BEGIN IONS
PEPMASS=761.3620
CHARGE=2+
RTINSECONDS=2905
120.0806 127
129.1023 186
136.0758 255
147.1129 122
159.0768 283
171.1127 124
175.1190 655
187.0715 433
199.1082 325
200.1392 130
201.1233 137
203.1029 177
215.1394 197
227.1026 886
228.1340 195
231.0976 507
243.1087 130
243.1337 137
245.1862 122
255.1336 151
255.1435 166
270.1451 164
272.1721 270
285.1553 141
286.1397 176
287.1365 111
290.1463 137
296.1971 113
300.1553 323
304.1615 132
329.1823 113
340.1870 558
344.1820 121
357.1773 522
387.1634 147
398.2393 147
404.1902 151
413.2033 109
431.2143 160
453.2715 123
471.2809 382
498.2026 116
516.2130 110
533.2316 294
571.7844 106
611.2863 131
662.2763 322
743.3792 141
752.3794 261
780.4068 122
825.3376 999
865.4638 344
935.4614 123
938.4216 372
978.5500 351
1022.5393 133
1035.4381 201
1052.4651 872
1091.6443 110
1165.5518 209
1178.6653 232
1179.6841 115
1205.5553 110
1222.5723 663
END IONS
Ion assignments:
y1: 175.12
y2: 290.15
y3: 404.19
y4: 533.23
y5: 662.28
y6: 825.34
y7: 938.42
y8: 1052.47
y9: 1165.55
y10: 1222.57
b2: 187.07
b3: 300.16
b4: 357.18
y3-NH3: 387.16
y8-NH3: 1035.44
y10-NH3: 1205.56
a2: 159.08
a4: 329.18
LG internal: 171.11
LN-CO internal: 200.14
LN internal: 228.13
GLN internal: 285.16
LGLN internal: 398.24
imm(Y): 136.08
Call: DALGLNIYEQ[+0.9840]NDR
Confidence: 95%
Could also be: DALGLNIYEQN[+0.9840]DR (confidence 5%)
Elemental formula: C64H100N18O25; Monoisotopic mass: 1520.7107 Da; Mass error: -0.8 ppm; Share of listed intensity explained: 49%; Bond coverage: 11 of 12; Taxon: Homo sapiens; Precursor neutral mass: 1520.709 Da; Residues the ladder does not order: D1-A2
Likely interfering peptide: TELSLLLQNTHPR, 2+, precursor 761.42. Ions: b2 231.10, y2 272.17, b3 344.18, b4 431.21, y6 752.38, y7 865.46, y8 978.55, y10 1178.67

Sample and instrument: The sample was obtained from Homo sapiens. Ion dissociation was performed by HCD.